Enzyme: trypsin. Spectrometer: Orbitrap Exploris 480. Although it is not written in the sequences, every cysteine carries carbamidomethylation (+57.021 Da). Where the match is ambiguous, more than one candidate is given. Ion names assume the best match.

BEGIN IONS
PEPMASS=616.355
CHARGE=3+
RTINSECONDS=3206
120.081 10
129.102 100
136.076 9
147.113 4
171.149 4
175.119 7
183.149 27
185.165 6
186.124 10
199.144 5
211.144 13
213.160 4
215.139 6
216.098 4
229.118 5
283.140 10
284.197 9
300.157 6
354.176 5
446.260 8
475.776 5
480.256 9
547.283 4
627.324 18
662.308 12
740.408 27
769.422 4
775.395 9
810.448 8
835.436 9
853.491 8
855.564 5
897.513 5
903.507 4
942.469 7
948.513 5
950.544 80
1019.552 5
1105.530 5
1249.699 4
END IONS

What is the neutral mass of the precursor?
Mass (neutral) 1846.043 Da, computed as (m/z − 1.00728) × 3.

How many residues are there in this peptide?
17 amino acid residues.

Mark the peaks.
y_1 +R: 175.119
y_4 +FSA: 480.256
y_5 +F: 627.324
y_6 +L: 740.408
y_7 +I: 853.491
y_8 +P: 950.544
y_8++: 475.776
y_11 +NGK: 1249.699
y_15++: 810.448
b_8: 769.422
b_9 +K: 897.513
b_2-NH3: 211.144
VV-CO internal: 171.149
GK internal: 186.124
VV internal: 199.144
VE internal: 229.118
VEA internal: 300.157
imm F: 120.081

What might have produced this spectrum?
KVVEAANGKPILFFSAR
Est. probability: 99%

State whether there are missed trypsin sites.
Cleavage did not occur after K1; the total is 1.

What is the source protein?
nicotinate phosphoribosyltransferase (Ferpe_1087, H9UCE9), residues 186 to 202.

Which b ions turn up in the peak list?
b8 and b9.